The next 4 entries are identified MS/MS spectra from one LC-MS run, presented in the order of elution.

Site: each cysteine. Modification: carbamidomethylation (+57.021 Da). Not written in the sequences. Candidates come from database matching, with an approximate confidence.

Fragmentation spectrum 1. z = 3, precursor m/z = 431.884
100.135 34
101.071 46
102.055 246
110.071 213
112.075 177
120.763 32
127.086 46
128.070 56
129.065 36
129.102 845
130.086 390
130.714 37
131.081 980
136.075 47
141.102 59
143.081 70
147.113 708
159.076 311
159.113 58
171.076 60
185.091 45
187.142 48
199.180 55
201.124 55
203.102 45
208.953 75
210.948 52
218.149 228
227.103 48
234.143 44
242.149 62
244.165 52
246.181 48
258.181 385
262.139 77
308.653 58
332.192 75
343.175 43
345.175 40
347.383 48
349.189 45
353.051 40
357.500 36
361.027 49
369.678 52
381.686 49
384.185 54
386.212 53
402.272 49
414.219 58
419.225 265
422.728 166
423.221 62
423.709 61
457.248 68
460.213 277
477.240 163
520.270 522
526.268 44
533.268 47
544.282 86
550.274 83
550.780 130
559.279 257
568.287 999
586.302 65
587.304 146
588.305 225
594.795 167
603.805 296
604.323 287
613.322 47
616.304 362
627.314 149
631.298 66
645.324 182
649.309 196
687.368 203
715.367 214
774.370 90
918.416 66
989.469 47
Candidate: SAARASTETSNAK
How sure: 99%
Close rivals: none
Bond coverage: 11 of 12
Fragment ions: [(102.055, "E immonium"), (129.102, "y1-H2O"), (130.086, "y1-NH3"), (131.081, "a2"), (143.081, "int AA"), (147.113, "y1"), (159.076, "b2"), (201.124, "y2-NH3"), (218.149, "y2"), (332.192, "y3"), (386.212, "b4"), (419.225, "y4"), (457.248, "b5"), (520.270, "y5"), (526.268, "b6-H2O"), (544.282, "b6"), (559.279, "y11-H2O++"), (568.287, "y11++"), (594.795, "y12-H2O++"), (603.805, "y12++"), (627.314, "b7-H2O"), (631.298, "y6-H2O"), (645.324, "b7"), (649.309, "y6"), (774.370, "b8")]

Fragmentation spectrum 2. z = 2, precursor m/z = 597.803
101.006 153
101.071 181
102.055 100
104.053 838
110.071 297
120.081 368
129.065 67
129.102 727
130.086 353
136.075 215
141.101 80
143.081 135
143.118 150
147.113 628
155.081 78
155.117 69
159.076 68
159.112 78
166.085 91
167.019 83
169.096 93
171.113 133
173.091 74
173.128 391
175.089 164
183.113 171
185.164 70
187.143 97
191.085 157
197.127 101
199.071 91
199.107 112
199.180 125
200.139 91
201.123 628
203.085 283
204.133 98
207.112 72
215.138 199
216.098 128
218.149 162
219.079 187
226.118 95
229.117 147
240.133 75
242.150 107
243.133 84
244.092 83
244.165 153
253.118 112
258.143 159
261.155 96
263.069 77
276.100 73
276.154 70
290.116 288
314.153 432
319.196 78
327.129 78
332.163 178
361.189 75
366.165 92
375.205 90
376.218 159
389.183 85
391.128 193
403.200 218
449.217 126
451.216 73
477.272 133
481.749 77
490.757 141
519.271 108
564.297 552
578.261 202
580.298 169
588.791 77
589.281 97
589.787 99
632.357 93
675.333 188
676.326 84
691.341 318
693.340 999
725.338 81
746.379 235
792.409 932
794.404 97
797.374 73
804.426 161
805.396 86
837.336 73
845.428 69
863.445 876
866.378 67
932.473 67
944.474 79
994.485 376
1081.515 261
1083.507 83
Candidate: LSMAVESTGTAK
How sure: 99%
Close rivals: none
Bond coverage: 10 of 11
Fragment ions: [(102.055, "E immonium"), (104.053, "M immonium"), (129.102, "y1-H2O"), (130.086, "y1-NH3"), (143.118, "int AV-CO"), (147.113, "y1"), (155.081, "int TA-H2O"), (159.076, "int TG"), (171.113, "int AV"), (173.091, "int TA"), (173.128, "a2"), (175.089, "int MA-CO"), (183.113, "b2-H2O"), (191.085, "int SM-CO"), (200.139, "y2-H2O"), (201.123, "b2"), (203.085, "int MA"), (218.149, "y2"), (219.079, "int SM"), (229.117, "int VE"), (290.116, "int SMA"), (314.153, "b3-H2O"), (319.196, "y3"), (332.163, "b3"), (375.205, "a4"), (376.218, "y4"), (389.183, "int SMAV"), (403.200, "b4"), (564.297, "y6"), (675.333, "y7-H2O"), (693.340, "y7"), (792.409, "y8"), (845.428, "y9-H2O"), (863.445, "y9"), (994.485, "y10"), (1081.515, "y11")]

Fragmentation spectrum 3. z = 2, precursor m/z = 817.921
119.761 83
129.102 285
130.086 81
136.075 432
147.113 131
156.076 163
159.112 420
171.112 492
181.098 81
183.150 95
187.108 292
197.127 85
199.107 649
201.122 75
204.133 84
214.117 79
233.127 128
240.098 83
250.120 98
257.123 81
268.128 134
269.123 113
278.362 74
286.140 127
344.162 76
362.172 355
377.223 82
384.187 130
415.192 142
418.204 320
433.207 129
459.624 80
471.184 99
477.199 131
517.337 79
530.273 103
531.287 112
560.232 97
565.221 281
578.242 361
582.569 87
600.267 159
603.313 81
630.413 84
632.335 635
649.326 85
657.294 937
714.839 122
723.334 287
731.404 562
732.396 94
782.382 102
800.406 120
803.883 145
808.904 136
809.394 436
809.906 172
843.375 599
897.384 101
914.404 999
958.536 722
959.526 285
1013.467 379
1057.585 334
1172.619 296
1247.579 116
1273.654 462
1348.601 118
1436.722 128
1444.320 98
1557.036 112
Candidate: TPYTDVNIVTIREN
How sure: 99%
Close rivals: none
Bond coverage: 9 of 13
Fragment ions: [(136.075, "Y immonium"), (171.112, "a2"), (181.098, "b2-H2O"), (199.107, "b2"), (201.122, "int VT"), (214.117, "int VN"), (344.162, "b3-H2O"), (362.172, "b3"), (418.204, "y3"), (477.199, "int PYTD"), (531.287, "y4"), (560.232, "b5-H2O"), (578.242, "b5"), (632.335, "y5"), (731.404, "y6"), (808.904, "parent-H2O++"), (809.394, "parent-NH3++"), (958.536, "y8"), (1057.585, "y9"), (1172.619, "y10"), (1273.654, "y11"), (1436.722, "y12")]

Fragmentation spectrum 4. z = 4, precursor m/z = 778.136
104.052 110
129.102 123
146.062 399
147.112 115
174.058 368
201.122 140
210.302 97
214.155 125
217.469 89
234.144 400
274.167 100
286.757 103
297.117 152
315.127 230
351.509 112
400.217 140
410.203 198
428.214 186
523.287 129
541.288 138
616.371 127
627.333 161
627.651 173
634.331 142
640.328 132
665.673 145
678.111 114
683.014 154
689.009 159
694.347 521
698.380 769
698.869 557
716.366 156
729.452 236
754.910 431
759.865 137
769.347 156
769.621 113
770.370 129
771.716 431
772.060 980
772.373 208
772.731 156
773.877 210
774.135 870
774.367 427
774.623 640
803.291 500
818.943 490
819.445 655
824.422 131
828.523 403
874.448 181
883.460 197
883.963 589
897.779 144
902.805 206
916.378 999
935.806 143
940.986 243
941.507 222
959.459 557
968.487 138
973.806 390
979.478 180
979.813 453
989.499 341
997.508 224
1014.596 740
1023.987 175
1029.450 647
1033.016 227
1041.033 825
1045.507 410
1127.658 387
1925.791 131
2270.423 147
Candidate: [Acetyl]-MDDQRDLISNNEQLPMLGRRPGAPESK
How sure: 99%
Close rivals: none
Bond coverage: 13 of 26
Fragment ions: [(104.052, "M immonium"), (129.102, "y1-H2O"), (146.062, "a1"), (147.112, "y1"), (174.058, "b1"), (234.144, "y2"), (627.333, "y17+++"), (694.347, "y19+++"), (698.380, "y13++"), (754.910, "y14++"), (773.877, "parent-NH3++++"), (803.291, "b6"), (818.943, "y15++"), (819.445, "y15++ isotope"), (824.422, "y8-NH3"), (874.448, "y16-H2O++"), (883.460, "y16++"), (902.805, "y24+++"), (916.378, "b7"), (959.459, "b25+++"), (979.478, "y26+++"), (979.813, "y26+++ isotope"), (997.508, "y18++"), (1029.450, "b8"), (1041.033, "y19++"), (1925.791, "b16-NH3")]

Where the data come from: The sample under study is from Homo sapiens. Experimental condition: material: colorectal tissue, microdissected cells (FFPE); clinical group: adenoma. Fragmentation | HCD.